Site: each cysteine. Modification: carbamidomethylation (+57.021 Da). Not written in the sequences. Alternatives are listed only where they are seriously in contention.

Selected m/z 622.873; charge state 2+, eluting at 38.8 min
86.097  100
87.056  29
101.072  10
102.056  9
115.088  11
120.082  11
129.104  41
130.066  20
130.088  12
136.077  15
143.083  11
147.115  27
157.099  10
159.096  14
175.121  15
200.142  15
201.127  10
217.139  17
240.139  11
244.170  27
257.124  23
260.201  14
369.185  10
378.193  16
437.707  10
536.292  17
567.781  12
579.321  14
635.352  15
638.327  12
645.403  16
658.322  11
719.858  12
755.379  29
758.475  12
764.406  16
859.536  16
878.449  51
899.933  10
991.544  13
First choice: VGTQTLSGAGLLK - 0.99
Elemental formula: C54H97N15O18 | Share of listed intensity explained: 36% | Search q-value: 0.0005 | Order taken from the database: V1-G2, T3-Q4, T5-L6, S7-L11
Assigned peaks:
imm. L/I 86.097
imm. Q 101.072
a(2) 129.104
y(1)-NH3 130.088
y(1) 147.115
b(2) 157.099
b(3)-H2O 240.139
y(2) 260.201
b(4)-NH3 369.185
y(7) 645.403
y(9) 859.536

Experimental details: The material is from Homo sapiens. Urea lysis, FASP trypsin digestion; nanoLC (EASY nLC 1200, 30 cm C18, 150 min gradient) on Q Exactive HF-X, data-dependent acquisition, HCD top 60. The digestion used trypsin. The peptide ions were fragmented by HCD.